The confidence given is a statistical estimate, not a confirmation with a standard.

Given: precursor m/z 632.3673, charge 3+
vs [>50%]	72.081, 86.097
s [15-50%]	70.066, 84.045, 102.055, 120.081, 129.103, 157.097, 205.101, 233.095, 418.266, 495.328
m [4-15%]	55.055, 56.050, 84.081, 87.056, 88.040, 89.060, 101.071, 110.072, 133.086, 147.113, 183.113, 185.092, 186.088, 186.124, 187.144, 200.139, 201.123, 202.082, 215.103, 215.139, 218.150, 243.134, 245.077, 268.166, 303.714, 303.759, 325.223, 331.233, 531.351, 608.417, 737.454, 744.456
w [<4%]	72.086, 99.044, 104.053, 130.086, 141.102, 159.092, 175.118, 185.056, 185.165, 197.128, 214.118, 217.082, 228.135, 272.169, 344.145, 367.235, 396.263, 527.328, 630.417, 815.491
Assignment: KPVAVLEVDEANVLSLAK (confidence 0.99)
Mods: none
Elemental formula: C85H147N21O27
Precursor error: +1.3 ppm
Share of listed intensity explained: 72%
Backbone bonds with an ion: 13 of 17
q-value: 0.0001
From protein: Lipid II isoglutaminyl synthase (glutamine-hydrolyzing) subunit MurT (murT, A0ABN9YR57)
Position in protein: 109-126
Protein's organism: Fructobacillus tropaeoli
Measured neutral mass: 1894.080 Da
Residues the ladder does not order: K1-V3, V8-E10
Peak annotations:
  147.113 y1 +K
  218.150 y2 +A
  331.233 y3 +L
  418.266 y4 +S
  531.351 y5 +L
  630.417 y6 +V
  744.456 y7 +N
  815.491 y8 +A
  325.223 b3 +KPV
  396.263 b4 +A
  495.328 b5 +V
  608.417 b6 +L
  737.454 b7 +E
  129.103 y1-H2O
  130.086 y1-NH3
  200.139 y2-H2O
  201.123 y2-NH3
  186.088 internal AN
  186.124 internal NV-CO
  197.128 internal PV
  214.118 internal NV
  215.103 internal VD
  215.139 internal LE-CO
  217.082 internal DE-CO
  243.134 internal LE
  245.077 internal DE
  268.166 internal PVA
  344.145 internal EVD
  367.235 internal PVAV
  70.066 immonium P
  72.081 immonium V
  84.045 immonium E-H2O
  84.081 immonium K-NH3
  86.097 immonium L/I
  87.056 immonium N
  88.040 immonium D
  102.055 immonium E

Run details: Origin (species): Fructobacillus tropaeoli. Protease: trypsin. The instrument was Q Exactive HF, and the fragmentation method was HCD.